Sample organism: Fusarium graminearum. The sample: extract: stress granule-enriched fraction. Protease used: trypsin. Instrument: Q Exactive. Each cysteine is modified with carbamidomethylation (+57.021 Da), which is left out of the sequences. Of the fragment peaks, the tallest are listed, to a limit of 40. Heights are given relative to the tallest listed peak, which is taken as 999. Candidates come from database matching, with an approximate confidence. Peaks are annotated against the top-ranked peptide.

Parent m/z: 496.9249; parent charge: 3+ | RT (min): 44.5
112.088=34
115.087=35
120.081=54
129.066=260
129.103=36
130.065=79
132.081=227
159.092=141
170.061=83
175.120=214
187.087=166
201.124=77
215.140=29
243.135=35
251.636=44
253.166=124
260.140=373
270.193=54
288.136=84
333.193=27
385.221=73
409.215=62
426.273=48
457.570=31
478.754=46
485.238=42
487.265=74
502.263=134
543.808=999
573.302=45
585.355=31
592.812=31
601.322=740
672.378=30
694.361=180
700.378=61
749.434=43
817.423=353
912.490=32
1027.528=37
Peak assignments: 175.120: y1, 502.263: y4, 251.636: y4 2+, 573.302: y5, 817.423: y7, 409.215: y7 2+, 487.265: y8 2+, 543.808: y9 2+, 601.322: y10 2+, 694.361: y11 2+, 288.136: b2, 485.238: y4-NH3, 478.754: y8-NH3 2+, 592.812: y10-NH3 2+, 260.140: a2, 270.193: int. IR, 385.221: int. DIR, 112.088: imm(R-NH3), 120.081: imm(F), 159.092: imm(W)
Putative IDs:
  TWDIRPFAPTER, 0.99
Elemental formula: C68H101N19O19 | Calculated mass: 1487.7521 Da | Explained intensity: 72% | Backbone bonds with an ion: 8 of 11 | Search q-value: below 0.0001 | Stretches of unproven order: P6-F7, P9-E11